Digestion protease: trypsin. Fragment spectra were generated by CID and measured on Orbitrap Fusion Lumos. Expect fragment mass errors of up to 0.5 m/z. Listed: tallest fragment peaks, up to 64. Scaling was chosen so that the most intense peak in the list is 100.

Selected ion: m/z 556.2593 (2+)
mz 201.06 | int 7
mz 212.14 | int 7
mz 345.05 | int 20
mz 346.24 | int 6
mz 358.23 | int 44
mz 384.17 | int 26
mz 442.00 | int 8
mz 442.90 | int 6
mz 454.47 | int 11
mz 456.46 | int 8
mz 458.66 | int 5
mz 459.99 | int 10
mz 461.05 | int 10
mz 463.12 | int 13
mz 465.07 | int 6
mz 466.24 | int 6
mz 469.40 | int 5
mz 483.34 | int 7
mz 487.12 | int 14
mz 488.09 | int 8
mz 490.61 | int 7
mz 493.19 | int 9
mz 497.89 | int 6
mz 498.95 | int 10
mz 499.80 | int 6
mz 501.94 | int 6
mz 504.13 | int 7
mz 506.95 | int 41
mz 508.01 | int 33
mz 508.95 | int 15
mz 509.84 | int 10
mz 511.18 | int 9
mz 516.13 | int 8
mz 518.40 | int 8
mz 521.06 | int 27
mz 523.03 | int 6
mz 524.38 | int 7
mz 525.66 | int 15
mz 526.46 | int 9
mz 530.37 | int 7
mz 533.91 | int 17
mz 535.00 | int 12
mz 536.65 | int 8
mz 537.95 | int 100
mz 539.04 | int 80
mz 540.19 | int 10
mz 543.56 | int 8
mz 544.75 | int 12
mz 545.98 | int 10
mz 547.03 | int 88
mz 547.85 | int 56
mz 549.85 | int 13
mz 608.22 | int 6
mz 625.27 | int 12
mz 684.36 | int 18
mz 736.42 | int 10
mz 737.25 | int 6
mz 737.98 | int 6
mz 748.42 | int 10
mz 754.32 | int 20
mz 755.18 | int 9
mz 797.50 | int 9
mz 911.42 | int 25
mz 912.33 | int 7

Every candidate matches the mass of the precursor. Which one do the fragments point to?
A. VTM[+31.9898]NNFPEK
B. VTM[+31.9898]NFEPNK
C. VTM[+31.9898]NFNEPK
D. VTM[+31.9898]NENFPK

The peptide is VTM[+31.9898]NFEPNK (B). Matched b and y ions stand at 5 for A, 9 for B, 7 for C and 5 for D.

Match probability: 0.90
Matched peaks: b2 = 201.06 | y3 = 358.23 | y7(2+) = 456.46 | y4-H2O = 469.40 | y4 = 487.12 | y8(2+) = 506.95 | p-H2O(2+) = 547.03 | b5-NH3 = 608.22 | b5 = 625.27 | y6 = 748.42 | b6 = 754.32 | b6 M+1 = 755.18 | y7 = 911.42 | y7 M+1 = 912.33